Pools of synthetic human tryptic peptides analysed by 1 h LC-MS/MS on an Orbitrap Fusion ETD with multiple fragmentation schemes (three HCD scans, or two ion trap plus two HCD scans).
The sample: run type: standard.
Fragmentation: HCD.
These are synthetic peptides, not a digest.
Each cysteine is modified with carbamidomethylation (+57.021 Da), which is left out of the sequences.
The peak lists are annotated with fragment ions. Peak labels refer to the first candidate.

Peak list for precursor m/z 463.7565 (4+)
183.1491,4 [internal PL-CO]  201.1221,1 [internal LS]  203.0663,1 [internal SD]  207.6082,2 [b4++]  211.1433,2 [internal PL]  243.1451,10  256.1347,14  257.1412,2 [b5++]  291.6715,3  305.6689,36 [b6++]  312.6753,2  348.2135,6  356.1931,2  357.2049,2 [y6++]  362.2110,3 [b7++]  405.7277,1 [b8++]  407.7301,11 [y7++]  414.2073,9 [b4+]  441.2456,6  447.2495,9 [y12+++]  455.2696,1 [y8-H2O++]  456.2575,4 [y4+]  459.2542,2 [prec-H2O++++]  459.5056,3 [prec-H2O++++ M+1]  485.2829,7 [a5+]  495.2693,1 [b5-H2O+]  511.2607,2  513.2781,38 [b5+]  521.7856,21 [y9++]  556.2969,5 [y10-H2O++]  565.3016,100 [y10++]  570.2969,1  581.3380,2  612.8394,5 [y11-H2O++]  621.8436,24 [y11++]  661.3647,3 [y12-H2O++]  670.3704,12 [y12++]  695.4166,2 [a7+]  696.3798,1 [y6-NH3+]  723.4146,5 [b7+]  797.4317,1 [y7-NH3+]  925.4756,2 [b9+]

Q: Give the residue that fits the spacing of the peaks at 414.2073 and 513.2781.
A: Measured gap 99.0708 versus residue mass 99.0684: a match to valine (V).

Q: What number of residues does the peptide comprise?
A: Length: 17 residues.

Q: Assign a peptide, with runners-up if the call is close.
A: AARDVPLSDLTTRPSPR
Certainty: 99%

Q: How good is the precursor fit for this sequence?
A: The calculated m/z comes out at 463.7563, for an error of +0.3 ppm.

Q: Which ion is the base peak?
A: The m/z 565.3016 peak is y10++, meaning the last 10 residues (SDLTTRPSPR), charge 2+.

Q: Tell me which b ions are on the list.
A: b4, b5, b6, b7, b8 and b9.

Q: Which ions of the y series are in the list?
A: y4, y6, y7, y9, y10, y11 and y12.